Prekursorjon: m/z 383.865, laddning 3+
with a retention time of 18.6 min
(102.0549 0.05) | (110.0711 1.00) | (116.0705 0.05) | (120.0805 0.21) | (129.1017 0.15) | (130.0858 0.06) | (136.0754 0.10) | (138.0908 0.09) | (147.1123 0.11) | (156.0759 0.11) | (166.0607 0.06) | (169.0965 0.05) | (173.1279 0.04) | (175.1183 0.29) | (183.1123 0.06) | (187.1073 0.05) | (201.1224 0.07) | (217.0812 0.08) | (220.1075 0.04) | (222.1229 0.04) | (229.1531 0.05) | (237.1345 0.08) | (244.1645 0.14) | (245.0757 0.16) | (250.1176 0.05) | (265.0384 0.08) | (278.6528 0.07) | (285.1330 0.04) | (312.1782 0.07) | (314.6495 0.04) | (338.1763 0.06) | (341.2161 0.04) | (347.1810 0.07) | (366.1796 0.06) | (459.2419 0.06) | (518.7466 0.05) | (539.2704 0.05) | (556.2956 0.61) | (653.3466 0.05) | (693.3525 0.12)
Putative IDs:
1. VDELHPFHR, 99%
Modifications: none
Formula: C52H76N16O14
Monoisotopic mass: 1148.5727 Da
Share of listed intensity explained: 63%
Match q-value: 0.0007
Protein: Nucleolar GTP-binding protein 1 (DASC09_033460, A0AAV5QN12)
Residues: 71-79
Measured neutral mass: 1148.573 Da
Labelled peaks: 102.0549: imm(E) | 110.0711: imm(H) | 120.0805: imm(F) | 175.1183: y1 | 187.1073: a2 | 217.0812: int DE-CO | 245.0757: int DE | 278.6528: y4(2+) | 285.1330: int FH | 312.1782: y2 | 347.1810: y5(2+) | 459.2419: y3 | 539.2704: y4-NH3 | 556.2956: y4 | 693.3525: y5

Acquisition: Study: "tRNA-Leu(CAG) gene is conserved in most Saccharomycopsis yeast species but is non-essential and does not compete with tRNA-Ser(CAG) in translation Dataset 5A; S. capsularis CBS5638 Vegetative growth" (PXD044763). The analysed material came from Saccharomycopsis capsularis. Recorded for this sample: strain: CBS5638; material: cells; time: 3 days (vegetative growth); medium: YPD agar. The sample was digested using trypsin. Instrument used: Q Exactive. Fragmentation used: HCD.